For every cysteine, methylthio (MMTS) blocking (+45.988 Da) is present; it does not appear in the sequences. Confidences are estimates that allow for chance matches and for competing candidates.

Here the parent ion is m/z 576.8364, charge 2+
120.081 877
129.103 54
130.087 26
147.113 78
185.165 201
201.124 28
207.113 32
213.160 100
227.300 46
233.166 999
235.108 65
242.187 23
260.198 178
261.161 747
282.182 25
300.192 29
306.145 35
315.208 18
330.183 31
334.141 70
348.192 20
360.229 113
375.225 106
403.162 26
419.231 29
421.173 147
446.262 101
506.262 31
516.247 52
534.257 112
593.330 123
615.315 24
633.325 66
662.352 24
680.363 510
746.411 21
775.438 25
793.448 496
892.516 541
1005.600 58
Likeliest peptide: FLVISFADLK (99%)
Elemental formula: C57H89N11O14
Monoisotopic mass: 1151.6590 Da
Share of listed intensity explained: 94%
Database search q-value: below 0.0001
Precursor neutral mass: 1151.658 Da
Order taken from the database: none
Peak annotations: imm(F) = 120.081, y1-H2O = 129.103, y1-NH3 = 130.087, y1 = 147.113, LV-CO internal = 185.165, IS internal = 201.124, SF-CO internal = 207.113, LV internal = 213.160, a2 = 233.166, SF internal = 235.108, y2-H2O = 242.187, y2 = 260.198, b2 = 261.161, VIS-H2O internal = 282.182, VIS internal = 300.192, SFA internal = 306.145, ISF-H2O internal = 330.183, FAD internal = 334.141, ISF internal = 348.192, b3 = 360.229, y3 = 375.225, ISFA internal = 419.231, SFAD internal = 421.173, y4 = 446.262, y5 = 593.330, y6-H2O = 662.352, y6 = 680.363, y7-H2O = 775.438, y7 = 793.448, y8 = 892.516, y9 = 1005.600

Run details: This sample is of Arabidopsis thaliana origin. Conditions of this sample: strain: Col-0; material: seedlings, 7-day-old; extract: streptavidin pull-down of biotinylated proteins, on-bead trypsin digest. The protease used was trypsin. Fragment spectra were generated by HCD and measured on Orbitrap Exploris 480.